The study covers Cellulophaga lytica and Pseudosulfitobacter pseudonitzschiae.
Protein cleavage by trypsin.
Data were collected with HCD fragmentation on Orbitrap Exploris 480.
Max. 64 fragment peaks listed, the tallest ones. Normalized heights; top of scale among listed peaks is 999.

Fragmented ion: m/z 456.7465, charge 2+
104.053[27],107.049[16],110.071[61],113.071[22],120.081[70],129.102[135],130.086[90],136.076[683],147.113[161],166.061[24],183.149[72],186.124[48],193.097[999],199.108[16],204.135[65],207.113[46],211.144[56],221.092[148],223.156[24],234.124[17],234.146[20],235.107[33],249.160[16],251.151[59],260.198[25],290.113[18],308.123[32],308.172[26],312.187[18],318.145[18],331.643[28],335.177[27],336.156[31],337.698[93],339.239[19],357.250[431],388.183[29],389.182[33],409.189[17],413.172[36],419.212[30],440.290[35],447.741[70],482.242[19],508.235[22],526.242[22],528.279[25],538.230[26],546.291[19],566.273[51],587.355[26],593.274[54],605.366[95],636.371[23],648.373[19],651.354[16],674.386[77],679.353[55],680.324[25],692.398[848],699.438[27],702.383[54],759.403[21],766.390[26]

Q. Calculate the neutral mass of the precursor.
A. Applying (m/z − 1.00728) × 2 yields 911.478 Da.

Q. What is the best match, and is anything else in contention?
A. GYSFTPIK (prob. 99%)

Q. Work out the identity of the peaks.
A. 147.113 y1+ +K; 260.198 y2+ +I; 357.250 y3+ +P; 605.366 y5+ +FT; 692.398 y6+ +S; 221.092 b2+ +GY; 308.123 b3+ +S; 129.102 y1-H2O+; 130.086 y1-NH3+; 339.239 y3-H2O+; 440.290 y4-H2O+; 587.355 y5-H2O+; 674.386 y6-H2O+; 337.698 y6-H2O++; 290.113 b3-H2O+; 538.230 b5-H2O+; 193.097 a2+; 447.741 precursor-H2O++; 183.149 internal PI-CO; 199.108 internal TP; 207.113 internal SF-CO; 211.144 internal PI; 235.107 internal SF; 318.145 internal SFT-H2O; 336.156 internal SFT; 120.081 imm(F); 136.076 imm(Y)

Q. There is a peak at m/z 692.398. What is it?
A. What appears at m/z 692.398 is y6+, namely the last 6 residues (SFTPIK), charge 1+.

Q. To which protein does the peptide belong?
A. histidine kinase (Celly_3284, F0RF84, Cellulophaga lytica), residues 149 to 156.

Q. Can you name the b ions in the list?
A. b2 and b3.

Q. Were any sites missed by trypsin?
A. Missed sites: 0.